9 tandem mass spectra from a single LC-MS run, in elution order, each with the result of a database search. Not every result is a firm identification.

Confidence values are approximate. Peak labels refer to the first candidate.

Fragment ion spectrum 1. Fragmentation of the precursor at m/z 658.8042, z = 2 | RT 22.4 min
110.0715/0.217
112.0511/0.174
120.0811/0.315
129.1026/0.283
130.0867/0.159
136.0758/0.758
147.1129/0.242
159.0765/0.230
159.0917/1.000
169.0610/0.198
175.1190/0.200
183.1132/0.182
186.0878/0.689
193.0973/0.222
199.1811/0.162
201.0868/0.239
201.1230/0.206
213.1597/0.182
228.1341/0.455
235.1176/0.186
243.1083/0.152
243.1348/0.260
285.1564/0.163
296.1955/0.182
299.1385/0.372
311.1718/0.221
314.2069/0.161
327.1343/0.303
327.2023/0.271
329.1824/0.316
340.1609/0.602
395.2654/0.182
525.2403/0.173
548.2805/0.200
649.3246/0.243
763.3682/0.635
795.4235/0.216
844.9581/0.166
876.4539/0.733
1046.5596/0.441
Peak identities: 243.1083: y2, 340.1609: y3, 525.2403: y5, 193.0973: a2, 285.1564: internal NLG, 311.1718: internal TNL-H2O, 329.1824: internal TNL, 110.0715: imm H, 136.0758: imm Y, 159.0917: imm W
Match: GYWGTNLGQPHS (confidence 55%)

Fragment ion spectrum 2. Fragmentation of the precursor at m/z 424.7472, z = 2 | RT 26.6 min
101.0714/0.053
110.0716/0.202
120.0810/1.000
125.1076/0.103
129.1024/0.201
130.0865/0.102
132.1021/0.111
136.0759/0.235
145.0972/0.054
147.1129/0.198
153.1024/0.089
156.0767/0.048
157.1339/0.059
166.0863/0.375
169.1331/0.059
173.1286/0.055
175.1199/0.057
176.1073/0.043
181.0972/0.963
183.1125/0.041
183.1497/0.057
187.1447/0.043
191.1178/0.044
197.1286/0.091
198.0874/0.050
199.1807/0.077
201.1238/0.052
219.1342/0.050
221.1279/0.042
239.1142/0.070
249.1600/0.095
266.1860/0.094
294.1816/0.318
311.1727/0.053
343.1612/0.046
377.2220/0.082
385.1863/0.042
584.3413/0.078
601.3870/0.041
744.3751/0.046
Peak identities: 166.0863: y1, 584.3413: b6, 343.1612: internal VADG, 120.0810: imm F
Match: KLVADGVF (confidence 55%)

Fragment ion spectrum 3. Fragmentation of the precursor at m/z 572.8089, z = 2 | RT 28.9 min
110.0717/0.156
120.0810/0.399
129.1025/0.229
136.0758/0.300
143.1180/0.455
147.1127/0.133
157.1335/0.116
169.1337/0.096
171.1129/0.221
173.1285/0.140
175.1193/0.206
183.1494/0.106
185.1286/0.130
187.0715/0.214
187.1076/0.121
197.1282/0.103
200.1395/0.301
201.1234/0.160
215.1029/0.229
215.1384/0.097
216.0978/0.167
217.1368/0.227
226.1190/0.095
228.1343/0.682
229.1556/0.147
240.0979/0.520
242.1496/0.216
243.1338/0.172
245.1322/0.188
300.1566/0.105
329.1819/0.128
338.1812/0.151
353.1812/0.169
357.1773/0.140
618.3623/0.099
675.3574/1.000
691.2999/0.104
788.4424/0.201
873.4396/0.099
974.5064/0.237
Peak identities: 175.1193: y1, 675.3574: y6, 338.1812: y6^2+, 788.4424: y7, 974.5064: y9, 171.1129: b2, 228.1343: b3, 357.1773: b4, 143.1180: a2, 200.1395: a3, 329.1819: a4, 187.0715: internal GE, 215.1384: internal EL-CO, 226.1190: internal PQ, 243.1338: internal EL, 300.1566: internal LGE, 120.0810: imm F
Match: GLGELPQGFAR (confidence 99%)
Modified residues: none; Error: -0.4 ppm; Protein: Rab GDP-dissociation inhibitor (GDI1, P39958); Peptide ends: one end was not made by the enzyme

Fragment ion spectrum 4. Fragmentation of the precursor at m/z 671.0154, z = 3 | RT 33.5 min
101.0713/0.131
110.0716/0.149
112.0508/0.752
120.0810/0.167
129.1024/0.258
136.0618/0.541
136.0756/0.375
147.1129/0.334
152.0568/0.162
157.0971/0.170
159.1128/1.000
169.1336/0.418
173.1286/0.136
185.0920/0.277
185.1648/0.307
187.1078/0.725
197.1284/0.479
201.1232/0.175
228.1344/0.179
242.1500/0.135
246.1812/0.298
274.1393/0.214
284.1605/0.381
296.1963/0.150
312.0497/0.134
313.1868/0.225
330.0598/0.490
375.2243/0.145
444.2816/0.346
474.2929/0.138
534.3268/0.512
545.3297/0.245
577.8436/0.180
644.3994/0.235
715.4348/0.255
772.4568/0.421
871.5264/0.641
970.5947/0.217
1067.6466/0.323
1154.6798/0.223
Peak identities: 147.1129: y1, 444.2816: y4, 545.3297: y5, 644.3994: y6, 242.1500: b2, 129.1024: y1-H2O, 101.0713: imm Q, 110.0716: imm H
Match: LQEELHKDASESVTPVTK (confidence 85%)
Modified residues: none; Error: -1.3 ppm

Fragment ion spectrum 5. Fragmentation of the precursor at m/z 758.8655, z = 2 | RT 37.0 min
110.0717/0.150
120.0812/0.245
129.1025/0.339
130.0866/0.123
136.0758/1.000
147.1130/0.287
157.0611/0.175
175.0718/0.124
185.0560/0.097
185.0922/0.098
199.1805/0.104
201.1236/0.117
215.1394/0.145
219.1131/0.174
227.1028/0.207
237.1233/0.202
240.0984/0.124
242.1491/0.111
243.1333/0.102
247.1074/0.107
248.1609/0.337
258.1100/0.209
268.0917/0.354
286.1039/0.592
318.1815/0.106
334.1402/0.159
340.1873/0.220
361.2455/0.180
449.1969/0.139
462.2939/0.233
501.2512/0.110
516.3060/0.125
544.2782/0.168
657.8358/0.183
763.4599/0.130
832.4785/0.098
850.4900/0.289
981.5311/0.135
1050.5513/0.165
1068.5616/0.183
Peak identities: 147.1130: y1, 248.1609: y2, 361.2455: y3, 462.2939: y4, 763.4599: y7, 850.4900: y8, 981.5311: y9, 1068.5616: y10, 185.0560: b2, 286.1039: b3, 129.1025: y1-H2O, 130.0866: y1-NH3, 832.4785: y8-H2O, 1050.5513: y10-H2O, 657.8358: y12-H2O^2+, 268.0917: b3-H2O, 157.0611: a2, 258.1100: a3, 175.0718: internal SS, 215.1394: internal TL, 136.0758: imm Y
Match: D[Dehydrated]STYSMSSTLTLTK (confidence 40%); else DS[Dehydrated]TYSMSSTLTLTK (confidence 30%); else DST[Dehydrated]YSMSSTLTLTK (confidence 15%)

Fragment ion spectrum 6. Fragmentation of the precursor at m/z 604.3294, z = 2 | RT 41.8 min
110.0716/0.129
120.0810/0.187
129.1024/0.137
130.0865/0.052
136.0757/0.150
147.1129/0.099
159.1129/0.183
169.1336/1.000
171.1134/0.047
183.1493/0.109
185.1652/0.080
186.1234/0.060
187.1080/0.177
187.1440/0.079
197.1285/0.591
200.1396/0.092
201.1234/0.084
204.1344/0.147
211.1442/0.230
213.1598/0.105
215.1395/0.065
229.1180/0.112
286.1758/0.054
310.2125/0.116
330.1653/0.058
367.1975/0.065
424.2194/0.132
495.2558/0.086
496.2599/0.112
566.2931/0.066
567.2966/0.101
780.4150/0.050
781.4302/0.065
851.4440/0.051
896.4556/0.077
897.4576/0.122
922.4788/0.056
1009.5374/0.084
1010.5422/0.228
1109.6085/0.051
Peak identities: 147.1129: y1, 851.4440: y7, 922.4788: y8, 187.1080: b2, 286.1758: b3, 129.1024: y1-H2O, 130.0865: y1-NH3, 159.1129: a2, 120.0810: imm F
Match: SVVAAFQWATK (confidence 90%)
Modified residues: none; Error: +3.8 ppm; Protein: Elongation factor 2 (EFT1, P32324); Peptide ends: one end was not made by the enzyme

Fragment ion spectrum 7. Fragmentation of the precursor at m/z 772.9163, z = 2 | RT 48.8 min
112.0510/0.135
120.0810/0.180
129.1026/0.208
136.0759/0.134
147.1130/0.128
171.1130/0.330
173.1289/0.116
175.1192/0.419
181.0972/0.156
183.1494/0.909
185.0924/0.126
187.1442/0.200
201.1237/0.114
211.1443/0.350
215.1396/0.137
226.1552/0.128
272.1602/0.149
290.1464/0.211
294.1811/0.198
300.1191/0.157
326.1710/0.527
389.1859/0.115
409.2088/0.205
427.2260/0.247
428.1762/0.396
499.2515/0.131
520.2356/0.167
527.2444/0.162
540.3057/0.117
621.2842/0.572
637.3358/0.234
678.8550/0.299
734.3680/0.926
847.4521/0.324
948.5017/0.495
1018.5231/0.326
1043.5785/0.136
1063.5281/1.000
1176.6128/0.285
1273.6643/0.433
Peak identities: 175.1192: y1, 290.1464: y2, 520.2356: y4, 621.2842: y5, 734.3680: y6, 847.4521: y7, 948.5017: y8, 1063.5281: y9, 1176.6128: y10, 1273.6643: y11, 637.3358: y11^2+, 171.1130: b2, 272.1602: b3, 678.8550: y12-H2O^2+, 183.1494: internal PI-CO, 187.1442: internal TI-CO, 211.1443: internal PI, 215.1396: internal TI, 326.1710: internal PID, 540.3057: internal PIDTI
Match: LGTPIDTIITTEDR (confidence 90%)
Modified residues: none; Error: +5.6 ppm; Protein: Multifunctional protein URA2 (URA2, P07259); Peptide ends: one end was not made by the enzyme

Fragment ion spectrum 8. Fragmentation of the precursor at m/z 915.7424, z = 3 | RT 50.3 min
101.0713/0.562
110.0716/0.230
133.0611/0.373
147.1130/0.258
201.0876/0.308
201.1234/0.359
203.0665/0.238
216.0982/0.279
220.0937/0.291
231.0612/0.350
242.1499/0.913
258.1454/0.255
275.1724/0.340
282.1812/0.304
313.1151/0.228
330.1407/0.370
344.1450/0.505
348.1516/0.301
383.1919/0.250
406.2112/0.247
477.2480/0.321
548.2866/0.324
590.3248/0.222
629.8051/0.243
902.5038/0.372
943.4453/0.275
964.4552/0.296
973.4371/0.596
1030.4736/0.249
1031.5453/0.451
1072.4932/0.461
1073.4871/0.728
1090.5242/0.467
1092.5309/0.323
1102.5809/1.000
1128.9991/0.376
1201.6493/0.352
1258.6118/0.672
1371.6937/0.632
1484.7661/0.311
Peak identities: 147.1130: y1, 275.1724: y2, 406.2112: y3, 477.2480: y4, 548.2866: y5, 1092.5309: y10, 973.4371: y17^2+, 1073.4871: y19^2+, 231.0612: b2, 344.1450: b3, 258.1454: y2-NH3, 1128.9991: y20-NH3^2+, 203.0665: a2, 101.0713: imm Q, 110.0716: imm H
Match: DDLQQSIEEDEDHVQSTDIAAMQK (confidence 90%)
Modified residues: none; Error: -1.1 ppm; Protein: Elongation factor 1-beta (EFB1, P32471); Peptide ends: one end was not made by the enzyme

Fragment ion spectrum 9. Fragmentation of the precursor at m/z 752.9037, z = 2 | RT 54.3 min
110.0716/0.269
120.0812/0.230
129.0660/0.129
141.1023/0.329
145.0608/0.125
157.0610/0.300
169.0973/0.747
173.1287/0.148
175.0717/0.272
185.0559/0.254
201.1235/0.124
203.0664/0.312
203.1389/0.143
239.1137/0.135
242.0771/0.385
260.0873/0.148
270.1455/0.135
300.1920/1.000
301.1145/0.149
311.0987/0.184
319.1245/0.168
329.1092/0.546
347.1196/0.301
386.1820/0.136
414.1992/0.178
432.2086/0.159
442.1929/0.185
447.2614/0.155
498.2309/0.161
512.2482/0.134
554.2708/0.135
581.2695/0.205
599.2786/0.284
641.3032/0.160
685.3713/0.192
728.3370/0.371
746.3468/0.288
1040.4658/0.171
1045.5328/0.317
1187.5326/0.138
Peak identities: none
Match: unknown

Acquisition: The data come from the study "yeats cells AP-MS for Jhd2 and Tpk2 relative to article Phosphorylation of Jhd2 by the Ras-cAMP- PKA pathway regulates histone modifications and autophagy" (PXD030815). Source species: Saccharomyces cerevisiae. Sample details: material: affinity-purified protein complexes from cell lysate; medium: YPD rich medium; time: grown to OD600 1.0; extract: anti-FLAG or IgG bead affinity purification, on-bead trypsin digest. Digestion enzyme: trypsin. MS2 spectra: HCD, acquired on Q Exactive HF.